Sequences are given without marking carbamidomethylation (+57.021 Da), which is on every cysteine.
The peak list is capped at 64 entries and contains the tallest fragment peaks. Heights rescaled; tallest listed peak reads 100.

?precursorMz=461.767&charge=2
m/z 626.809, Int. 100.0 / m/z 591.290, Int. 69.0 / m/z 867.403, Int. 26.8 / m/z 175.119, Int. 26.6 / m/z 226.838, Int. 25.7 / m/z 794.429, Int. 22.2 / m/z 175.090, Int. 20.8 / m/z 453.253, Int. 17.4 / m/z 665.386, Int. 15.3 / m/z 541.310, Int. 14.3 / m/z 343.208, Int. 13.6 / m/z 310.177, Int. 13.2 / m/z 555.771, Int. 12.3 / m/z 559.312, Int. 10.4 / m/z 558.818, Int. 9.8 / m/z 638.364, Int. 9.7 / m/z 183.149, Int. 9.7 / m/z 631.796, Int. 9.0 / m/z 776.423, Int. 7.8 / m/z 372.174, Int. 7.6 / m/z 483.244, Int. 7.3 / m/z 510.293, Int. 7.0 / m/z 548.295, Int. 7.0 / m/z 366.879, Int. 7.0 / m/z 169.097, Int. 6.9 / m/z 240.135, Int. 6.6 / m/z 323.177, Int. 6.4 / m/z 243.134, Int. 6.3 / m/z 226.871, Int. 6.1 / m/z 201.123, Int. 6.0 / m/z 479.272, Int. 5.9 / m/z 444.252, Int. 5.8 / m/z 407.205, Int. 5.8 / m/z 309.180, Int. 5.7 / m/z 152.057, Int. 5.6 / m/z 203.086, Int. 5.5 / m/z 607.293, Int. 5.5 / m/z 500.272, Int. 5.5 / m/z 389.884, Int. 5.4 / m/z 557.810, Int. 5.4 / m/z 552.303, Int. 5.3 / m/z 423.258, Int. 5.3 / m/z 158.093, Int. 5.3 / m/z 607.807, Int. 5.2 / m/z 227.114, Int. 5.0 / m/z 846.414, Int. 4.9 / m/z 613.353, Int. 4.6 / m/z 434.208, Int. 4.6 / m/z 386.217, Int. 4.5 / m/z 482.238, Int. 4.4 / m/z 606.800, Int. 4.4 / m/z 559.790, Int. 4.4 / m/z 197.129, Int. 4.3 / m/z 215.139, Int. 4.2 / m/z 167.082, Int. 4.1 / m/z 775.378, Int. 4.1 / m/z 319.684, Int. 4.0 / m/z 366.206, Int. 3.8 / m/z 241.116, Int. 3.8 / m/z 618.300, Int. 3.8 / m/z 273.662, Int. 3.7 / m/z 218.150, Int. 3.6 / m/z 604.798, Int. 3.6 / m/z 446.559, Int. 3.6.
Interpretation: KEIEIYK (prob. 99%)
Theoretical neutral mass: 921.5171 Da; Share of listed intensity explained: 17%; Precursor neutral mass: 921.519 Da; Residues the ladder does not order: none
Labelled peaks:
ion	m/z
y6	794.43
precursor-NH3++	453.25
y5	665.39
y2	310.18
b6	776.42
b4-NH3	483.24
b2-H2O	240.14
b4	500.27
y4	552.30
y3	423.26
b5	613.35
b2-NH3	241.12

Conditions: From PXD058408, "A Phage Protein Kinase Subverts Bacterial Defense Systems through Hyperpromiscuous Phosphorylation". The sample material stems from Escherichia coli. Cells were lysed in guanidinium buffer, proteins precipitated on filter plates and digested with trypsin, and phosphopeptides enriched with Fe-NTA beads. Recorded for this sample: material: cells. Digestion enzyme: trypsin. Fragmentation was carried out by HCD.